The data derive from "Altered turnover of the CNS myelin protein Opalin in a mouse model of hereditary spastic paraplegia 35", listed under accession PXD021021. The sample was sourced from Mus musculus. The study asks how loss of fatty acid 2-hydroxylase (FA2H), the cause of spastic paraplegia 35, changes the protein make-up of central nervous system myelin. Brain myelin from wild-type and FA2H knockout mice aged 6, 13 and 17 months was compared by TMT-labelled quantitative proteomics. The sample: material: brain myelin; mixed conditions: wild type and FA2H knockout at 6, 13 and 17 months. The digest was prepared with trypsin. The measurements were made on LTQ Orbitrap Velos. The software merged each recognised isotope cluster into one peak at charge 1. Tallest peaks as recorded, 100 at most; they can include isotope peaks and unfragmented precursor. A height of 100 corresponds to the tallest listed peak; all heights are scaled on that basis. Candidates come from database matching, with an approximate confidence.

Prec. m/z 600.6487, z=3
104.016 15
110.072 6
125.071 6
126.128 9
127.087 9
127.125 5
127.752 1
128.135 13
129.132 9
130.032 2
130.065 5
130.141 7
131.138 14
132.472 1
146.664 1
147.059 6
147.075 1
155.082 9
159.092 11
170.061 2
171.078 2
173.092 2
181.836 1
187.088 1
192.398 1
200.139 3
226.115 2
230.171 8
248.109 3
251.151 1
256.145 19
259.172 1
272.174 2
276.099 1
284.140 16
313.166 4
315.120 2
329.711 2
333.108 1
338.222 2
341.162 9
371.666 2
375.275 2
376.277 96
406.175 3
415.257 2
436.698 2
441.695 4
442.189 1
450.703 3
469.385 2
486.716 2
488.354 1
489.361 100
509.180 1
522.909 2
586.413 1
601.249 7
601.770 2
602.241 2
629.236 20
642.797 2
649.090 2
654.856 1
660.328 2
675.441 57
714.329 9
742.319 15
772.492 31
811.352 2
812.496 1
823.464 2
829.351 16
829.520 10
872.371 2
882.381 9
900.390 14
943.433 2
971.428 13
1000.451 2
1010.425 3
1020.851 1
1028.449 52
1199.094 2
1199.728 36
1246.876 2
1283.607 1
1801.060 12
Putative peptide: C[+71.0371]TTDHISAAGPWLK[+229.1629]
ID confidence: 99%
Modified residues: propionamide on C1 and a TMT 6/10/11-plex tag on K14
Elemental formula: C77[13C]4H127N20[15N]O23S
Matched intensity: 80%
Cleavages seen: 10 of 13
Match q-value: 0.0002
Neutral mass: 1798.924 Da
Order taken from the database: C1-T2, T3-H5
What each peak is:
y1 376.28
y2 489.36
y3 675.44
y3^2 338.22
y4 772.49
y5 829.52
y5^2 415.26
b2 276.10
b5 629.24
b5^2 315.12
b6 742.32
b6^2 371.67
b7 829.35
b8 900.39
b8^2 450.70
b9 971.43
b10 1028.45
y3-NH3^2 329.71
y5-NH3 812.50
b7-H2O^2 406.18
b8-H2O 882.38
b8-H2O^2 441.70
a1 147.06
a2 248.11
a6 714.33
a9 943.43
a10 1000.45
int(GP-CO) 127.09
int(GP) 155.08
int(HI) 251.15
int(PW-CO) 256.15
int(PW) 284.14
int(GPW) 341.16
H immonium 110.07
W immonium 159.09
cleaved tag 230.17
reporter ion 126.13
reporter ion 127.13
reporter ion 128.14
reporter ion 129.13
reporter ion 130.14
reporter ion 131.14